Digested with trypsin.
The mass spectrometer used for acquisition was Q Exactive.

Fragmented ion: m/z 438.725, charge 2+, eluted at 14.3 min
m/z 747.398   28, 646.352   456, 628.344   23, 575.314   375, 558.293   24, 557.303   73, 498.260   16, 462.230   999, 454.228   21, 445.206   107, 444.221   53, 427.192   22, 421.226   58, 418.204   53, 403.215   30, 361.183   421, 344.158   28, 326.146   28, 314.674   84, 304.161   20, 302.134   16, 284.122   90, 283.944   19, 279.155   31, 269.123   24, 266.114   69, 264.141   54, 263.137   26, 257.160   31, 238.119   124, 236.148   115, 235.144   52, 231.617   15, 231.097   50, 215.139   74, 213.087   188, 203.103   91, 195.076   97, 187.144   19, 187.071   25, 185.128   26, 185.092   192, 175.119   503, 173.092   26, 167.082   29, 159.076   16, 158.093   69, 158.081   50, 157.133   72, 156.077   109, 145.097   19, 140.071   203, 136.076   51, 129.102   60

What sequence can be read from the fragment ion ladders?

Charge 2+ and m/z 438.725 put the neutral mass of the precursor at 875.435 Da.

y ions in order from the C-terminus, measured from water plus a proton (19.018):
y1 175.119: +156.101 = R
y2 304.161: +129.042 = E
y3 361.183: +57.022 = G
y4 462.230: +101.047 = T
y5 575.314: +113.084 = L/I
y6 646.352: +71.038 = A
y7 747.398: +101.046 = T
Mass difference, last y ion to MH+: 129.04 = E

b series, N-terminal residue first, counted from a proton (1.007):
b2 231.097: +230.090 = a mass that would fit E + T, or M + V
b3 302.134: +71.037 = A

The matched peptide reads ETALTGER and has a calculated mass of 875.435 Da. The masses do not tell L from I, so that choice is not read from the ladders.

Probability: 0.99
Explained peaks:
* 175.119 = y(1)
* 304.161 = y(2)
* 361.183 = y(3)
* 462.230 = y(4)
* 231.617 = y(4)++
* 575.314 = y(5)
* 646.352 = y(6)
* 747.398 = y(7)
* 231.097 = b(2)
* 302.134 = b(3)
* 158.093 = y(1)-NH3
* 344.158 = y(3)-NH3
* 444.221 = y(4)-H2O
* 445.206 = y(4)-NH3
* 557.303 = y(5)-H2O
* 558.293 = y(5)-NH3
* 279.155 = y(5)-H2O++
* 628.344 = y(6)-H2O
* 314.674 = y(6)-H2O++
* 213.087 = b(2)-H2O
* 284.122 = b(3)-H2O
* 498.260 = b(5)-H2O
* 203.103 = a(2)
* 145.097 = TA-CO internal
* 157.133 = AL-CO internal
* 159.076 = TG internal
* 173.092 = TA internal
* 185.128 = AL internal
* 187.071 = GE internal
* 187.144 = LT-CO internal
* 215.139 = LT internal